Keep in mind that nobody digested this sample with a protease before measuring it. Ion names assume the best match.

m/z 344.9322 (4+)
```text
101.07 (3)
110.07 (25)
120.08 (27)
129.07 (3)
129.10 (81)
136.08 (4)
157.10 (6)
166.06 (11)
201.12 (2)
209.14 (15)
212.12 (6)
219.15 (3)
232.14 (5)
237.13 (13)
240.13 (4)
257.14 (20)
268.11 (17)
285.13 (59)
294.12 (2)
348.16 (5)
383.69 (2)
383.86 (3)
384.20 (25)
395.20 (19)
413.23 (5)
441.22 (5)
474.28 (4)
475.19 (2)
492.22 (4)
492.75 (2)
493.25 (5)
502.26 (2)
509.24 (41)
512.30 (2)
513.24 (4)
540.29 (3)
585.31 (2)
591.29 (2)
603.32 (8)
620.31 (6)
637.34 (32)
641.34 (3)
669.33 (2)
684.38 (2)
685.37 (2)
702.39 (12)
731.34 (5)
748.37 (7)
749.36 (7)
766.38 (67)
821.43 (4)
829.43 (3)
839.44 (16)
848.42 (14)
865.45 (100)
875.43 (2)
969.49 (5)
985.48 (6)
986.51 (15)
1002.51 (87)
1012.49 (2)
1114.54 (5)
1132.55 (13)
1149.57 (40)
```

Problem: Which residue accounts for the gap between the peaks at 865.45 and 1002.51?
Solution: That is a gap of 137.06, so it matches histidine (H) (residue mass 137.06).

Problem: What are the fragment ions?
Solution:
101.07: a2
110.07: imm H
120.08: imm F
129.07: b2
129.10: internal-GV-28
136.08: imm Y
157.10: internal-GV
209.14: internal-HV-28
237.13: internal-HV
257.14: internal-FH-28
285.13: internal-FH
383.69: y6^2+
383.86: y9^3+
384.20: internal-VFH
395.20: y3
441.22: internal-GVFH
492.22: y4-17
492.75: y8-18^2+
493.25: y8-17^2+
509.24: y4
513.24: internal-FHVE
620.31: y5-17
637.34: y5
748.37: y6-18
749.36: y6-17
766.38: y6
848.42: y7-17
865.45: y7
985.48: y8-17
1002.51: y8
1132.55: y9-17
1149.57: y9

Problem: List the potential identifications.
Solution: AGVFHVEKNGRY [very strong, 99%]

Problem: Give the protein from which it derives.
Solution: CD44 antigen (CD44, Q29423), residues 31 to 42.